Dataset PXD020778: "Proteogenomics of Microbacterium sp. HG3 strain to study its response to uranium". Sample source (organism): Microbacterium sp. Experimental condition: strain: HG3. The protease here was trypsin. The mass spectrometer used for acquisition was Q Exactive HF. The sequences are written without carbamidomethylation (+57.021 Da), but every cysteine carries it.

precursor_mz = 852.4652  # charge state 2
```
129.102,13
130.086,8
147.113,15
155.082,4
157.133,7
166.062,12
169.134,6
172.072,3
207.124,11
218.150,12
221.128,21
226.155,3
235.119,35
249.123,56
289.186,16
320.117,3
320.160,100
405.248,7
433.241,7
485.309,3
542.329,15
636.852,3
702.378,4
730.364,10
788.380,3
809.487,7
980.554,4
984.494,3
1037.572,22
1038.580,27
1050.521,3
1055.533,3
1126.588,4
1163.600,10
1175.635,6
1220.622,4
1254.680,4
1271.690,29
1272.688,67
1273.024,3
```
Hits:
* TFAIPHGGGGPGIGPVAAK, 0.99
PTMs: none
Calculated mass: 1702.9155 Da
Explained intensity: 72%
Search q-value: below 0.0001
Protein: Glycine dehydrogenase (decarboxylating) (gcvP, A0AAJ5SK22)
Protein positions: 730-748
Observed mass: 1702.916 Da
Order taken from the database: T1-F2, P5-H6, P11-I13, P15-V16
Ions assigned: y1-H2O (129.102) | y1-NH3 (130.086) | y1 (147.113) | internal GP (155.082) | internal GGG (172.072) | internal PH-CO (207.124) | y2 (218.150) | a2 (221.128) | internal PH (235.119) | b2 (249.123) | y3 (289.186) | b3 (320.160) | y9²⁺ (405.248) | b4 (433.241) | y5 (485.309) | y6 (542.329) | y9 (809.487) | y12 (980.554) | y13 (1037.572) | y13+i (1038.580) | y15 (1271.690)